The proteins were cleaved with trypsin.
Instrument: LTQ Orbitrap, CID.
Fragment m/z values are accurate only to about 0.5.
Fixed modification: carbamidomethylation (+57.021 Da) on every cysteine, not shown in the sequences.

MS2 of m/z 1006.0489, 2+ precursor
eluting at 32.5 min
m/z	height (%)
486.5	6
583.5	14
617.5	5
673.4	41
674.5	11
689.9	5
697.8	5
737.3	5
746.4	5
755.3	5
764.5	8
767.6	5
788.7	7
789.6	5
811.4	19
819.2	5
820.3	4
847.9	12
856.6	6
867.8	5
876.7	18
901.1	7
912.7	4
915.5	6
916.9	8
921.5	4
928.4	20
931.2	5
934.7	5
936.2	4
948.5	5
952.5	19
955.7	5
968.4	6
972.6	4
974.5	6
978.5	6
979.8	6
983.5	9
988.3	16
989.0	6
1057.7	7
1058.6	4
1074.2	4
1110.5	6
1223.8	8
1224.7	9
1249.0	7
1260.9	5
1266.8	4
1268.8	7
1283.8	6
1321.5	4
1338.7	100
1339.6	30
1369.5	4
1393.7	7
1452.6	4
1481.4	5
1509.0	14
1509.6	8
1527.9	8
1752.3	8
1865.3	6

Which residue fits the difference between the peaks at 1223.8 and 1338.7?
They sit 114.9 apart, and that matches aspartate (D) (residue mass 115.0).

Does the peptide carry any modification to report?
Modifications to report: none.

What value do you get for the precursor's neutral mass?
Using (m/z − 1.00728) × 2, the mass is 2010.083 Da.

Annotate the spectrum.
673.4 -> y6, 788.7 -> y7 +D, 1057.7 -> y9 +RL, 1527.9 -> y13, 764.5 -> y13++, 856.6 -> y15++ +LA, 583.5 -> b6, 1223.8 -> b11, 1338.7 -> b12 +D, 1509.0 -> b14 +GL, 1752.3 -> b16 +NE, 876.7 -> b16++, 486.5 -> y4-NH3, 1283.8 -> y11-NH3, 847.9 -> y15-H2O++, 811.4 -> a8, 674.5 -> y6 iso1, 1058.6 -> y9 iso1, 1339.6 -> b12 iso1

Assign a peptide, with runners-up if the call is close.
1. LGELAVQQDRLDGLNELK 0.99

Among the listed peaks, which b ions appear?
b6, b11, b12, b14 and b16.